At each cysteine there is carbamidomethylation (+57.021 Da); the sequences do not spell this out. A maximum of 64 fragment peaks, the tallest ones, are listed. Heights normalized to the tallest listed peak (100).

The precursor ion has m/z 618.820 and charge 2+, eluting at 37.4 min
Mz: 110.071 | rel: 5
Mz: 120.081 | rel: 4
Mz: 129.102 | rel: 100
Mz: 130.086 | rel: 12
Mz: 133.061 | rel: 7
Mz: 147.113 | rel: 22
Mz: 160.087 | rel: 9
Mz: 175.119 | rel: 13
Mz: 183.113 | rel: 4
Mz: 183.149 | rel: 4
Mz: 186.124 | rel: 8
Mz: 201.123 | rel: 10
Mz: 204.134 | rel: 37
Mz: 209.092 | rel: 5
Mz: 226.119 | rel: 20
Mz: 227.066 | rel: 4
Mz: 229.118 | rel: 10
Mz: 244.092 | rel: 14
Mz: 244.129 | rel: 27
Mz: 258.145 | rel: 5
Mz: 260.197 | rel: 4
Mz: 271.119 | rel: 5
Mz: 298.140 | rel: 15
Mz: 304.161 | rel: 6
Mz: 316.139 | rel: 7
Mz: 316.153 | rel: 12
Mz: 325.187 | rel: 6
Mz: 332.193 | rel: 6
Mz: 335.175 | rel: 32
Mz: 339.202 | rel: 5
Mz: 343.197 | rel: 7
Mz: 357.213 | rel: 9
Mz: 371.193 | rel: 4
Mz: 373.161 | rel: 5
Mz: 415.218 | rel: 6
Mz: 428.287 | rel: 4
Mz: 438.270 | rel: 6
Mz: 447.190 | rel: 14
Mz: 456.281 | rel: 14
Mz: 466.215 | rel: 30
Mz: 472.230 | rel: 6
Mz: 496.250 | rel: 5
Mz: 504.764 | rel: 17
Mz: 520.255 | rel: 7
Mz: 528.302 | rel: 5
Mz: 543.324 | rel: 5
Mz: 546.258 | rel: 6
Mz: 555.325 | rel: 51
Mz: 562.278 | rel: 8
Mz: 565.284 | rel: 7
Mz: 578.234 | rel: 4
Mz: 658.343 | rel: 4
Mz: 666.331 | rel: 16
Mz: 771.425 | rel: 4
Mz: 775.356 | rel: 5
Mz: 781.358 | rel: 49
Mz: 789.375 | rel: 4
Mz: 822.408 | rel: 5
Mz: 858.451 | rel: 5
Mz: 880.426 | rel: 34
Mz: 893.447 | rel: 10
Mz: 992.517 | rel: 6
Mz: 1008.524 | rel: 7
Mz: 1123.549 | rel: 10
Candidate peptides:
1. IDKVDTVMMGK 99%
PTMs: none; Theoretical neutral mass: 1235.6254 Da; Matched intensity: 64%; Precursor neutral mass: 1235.625 Da; Order taken from the database: none
Assignments:
- 147.113: y1
- 204.134: y2
- 335.175: y3
- 466.215: y4
- 565.284: y5
- 666.331: y6
- 781.358: y7
- 880.426: y8
- 1008.524: y9
- 504.764: y9++
- 1123.549: y10
- 562.278: y10++
- 229.118: b2
- 357.213: b3
- 456.281: b4
- 771.425: b7
- 129.102: y1-H2O
- 130.086: y1-NH3
- 186.124: y2-H2O
- 496.250: y9-NH3++
- 339.202: b3-H2O
- 438.270: b4-H2O
- 201.123: a2
- 428.287: a4
- 244.129: internal-DK
- 343.197: internal-DKV
- 415.218: internal-VDTV
- 447.190: internal-DTVM

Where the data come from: The sample comes from Homo sapiens. Sample conditions: clinical group: histologically normal; time: adult; material: testis; extract: basic reversed-phase peptide fractionation; method: basic reversed-phase fractionation, LTQ Orbitrap Elite; fraction: 06. Enzyme used for proteolysis: trypsin. MS2 fragmentation method: HCD.